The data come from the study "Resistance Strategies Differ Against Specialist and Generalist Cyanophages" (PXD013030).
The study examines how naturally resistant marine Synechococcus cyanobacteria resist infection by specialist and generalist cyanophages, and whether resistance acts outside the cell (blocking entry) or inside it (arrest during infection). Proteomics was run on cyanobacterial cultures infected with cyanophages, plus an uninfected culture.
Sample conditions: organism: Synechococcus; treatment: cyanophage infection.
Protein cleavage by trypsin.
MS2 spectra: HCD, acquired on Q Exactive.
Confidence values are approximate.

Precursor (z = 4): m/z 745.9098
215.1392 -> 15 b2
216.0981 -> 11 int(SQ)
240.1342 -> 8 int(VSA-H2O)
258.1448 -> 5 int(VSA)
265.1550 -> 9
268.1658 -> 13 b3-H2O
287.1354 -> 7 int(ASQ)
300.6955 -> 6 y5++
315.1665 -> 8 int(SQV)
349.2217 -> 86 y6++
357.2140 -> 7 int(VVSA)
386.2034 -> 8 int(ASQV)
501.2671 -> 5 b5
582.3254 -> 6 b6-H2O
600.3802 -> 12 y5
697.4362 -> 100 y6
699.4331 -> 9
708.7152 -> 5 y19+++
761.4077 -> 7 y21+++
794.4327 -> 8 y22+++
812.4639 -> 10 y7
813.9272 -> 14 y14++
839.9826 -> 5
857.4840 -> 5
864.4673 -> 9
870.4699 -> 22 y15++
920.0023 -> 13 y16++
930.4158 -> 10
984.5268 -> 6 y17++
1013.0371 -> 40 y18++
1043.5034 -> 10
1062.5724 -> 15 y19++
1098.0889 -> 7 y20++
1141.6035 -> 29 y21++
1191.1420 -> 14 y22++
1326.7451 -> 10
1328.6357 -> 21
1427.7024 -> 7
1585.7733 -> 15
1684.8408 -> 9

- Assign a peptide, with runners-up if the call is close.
  LTASQVVSAVGEVLAERDTEIDPPLSKR
Match confidence: good, 90%

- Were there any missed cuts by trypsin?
  The sequence shows 2: after R17 and K27.

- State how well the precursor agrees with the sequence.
  The theoretical m/z is 745.9042, which gives an error of +7.5 ppm.

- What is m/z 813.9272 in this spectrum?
  Peak m/z 813.9272 -> y14++: the last 14 residues (AERDTEIDPPLSKR), charge 2+.